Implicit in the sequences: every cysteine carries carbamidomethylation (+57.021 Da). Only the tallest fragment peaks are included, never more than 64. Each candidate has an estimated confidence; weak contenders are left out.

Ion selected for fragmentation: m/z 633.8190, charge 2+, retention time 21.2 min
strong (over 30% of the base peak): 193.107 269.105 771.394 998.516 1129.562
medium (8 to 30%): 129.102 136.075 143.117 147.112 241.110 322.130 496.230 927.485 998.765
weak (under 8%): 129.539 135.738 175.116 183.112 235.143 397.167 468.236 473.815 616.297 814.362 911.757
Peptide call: HMAGVPEEIQR, near certain, 99%
Modified residues: none | Explained intensity: 69% | Bonds covered: 6 of 10 | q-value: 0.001 | Measured neutral mass: 1265.623 Da | Order not fixed by the main ion series: P6-Q10
Assigned peaks:
175.12	y1
241.11	a2
269.11	b2
322.13	b3-18
397.17	b4
468.24	a5
496.23	b5
771.39	y6
927.49	y8
998.52	y9
1129.56	y10

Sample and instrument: Peptides were generated by digestion with trypsin. Instrument used: Orbitrap Exploris 480. Fragmentation used: HCD.